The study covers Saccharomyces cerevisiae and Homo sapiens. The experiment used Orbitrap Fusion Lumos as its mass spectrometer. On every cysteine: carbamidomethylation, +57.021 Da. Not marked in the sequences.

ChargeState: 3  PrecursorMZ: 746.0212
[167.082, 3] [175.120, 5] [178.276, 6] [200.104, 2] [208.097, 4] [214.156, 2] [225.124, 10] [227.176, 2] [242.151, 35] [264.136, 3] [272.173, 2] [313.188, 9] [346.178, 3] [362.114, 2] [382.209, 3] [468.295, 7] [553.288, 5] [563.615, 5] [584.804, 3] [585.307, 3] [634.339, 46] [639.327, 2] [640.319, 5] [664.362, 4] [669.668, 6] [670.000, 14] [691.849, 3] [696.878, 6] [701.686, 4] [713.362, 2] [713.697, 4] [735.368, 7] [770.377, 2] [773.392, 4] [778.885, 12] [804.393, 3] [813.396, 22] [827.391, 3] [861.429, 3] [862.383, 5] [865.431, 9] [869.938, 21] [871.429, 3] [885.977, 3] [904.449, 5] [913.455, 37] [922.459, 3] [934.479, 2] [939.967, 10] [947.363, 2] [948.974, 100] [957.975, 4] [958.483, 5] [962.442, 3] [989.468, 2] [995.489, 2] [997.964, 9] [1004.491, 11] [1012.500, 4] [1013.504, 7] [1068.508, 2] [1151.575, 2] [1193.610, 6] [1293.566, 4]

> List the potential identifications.
1) LQASLS(ph)SSDVRFPQSPHSGR (very likely, 95%)

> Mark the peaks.
175.120 -> y1+, 200.104 -> int(QA), 214.156 -> a2+, 225.124 -> b2-NH3+, 242.151 -> b2+, 313.188 -> b3+, 382.209 -> b4-H2O+, 553.288 -> y5+, 584.804 -> y10++, 585.307 -> y10++ isotope, 634.339 -> y11++, 640.319 -> y6+, 691.849 -> y12++, 713.362 -> precursor-H3PO4+++, 713.697 -> precursor-H3PO4+++ isotope, 735.368 -> y13++, 770.377 -> y14-NH3++, 778.885 -> y14++, 813.396 -> y15-H3PO4++, 862.383 -> y15++, 865.431 -> y8+, 869.938 -> y16-H3PO4++, 913.455 -> y17-H3PO4++, 948.974 -> y18-H3PO4++, 962.442 -> y17++, 997.964 -> y18++, 1012.500 -> y9+, 1151.575 -> y10-NH3+

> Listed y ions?
y1, y5, y6, y8, y9, y10, y11, y12, y13, y14, y15, y17 and y18.

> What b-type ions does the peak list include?
b2 and b3.

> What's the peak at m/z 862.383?
m/z 862.383 is due to y15++, that is, the last 15 residues (SSSDVRFPQSPHSGR), charge 2+.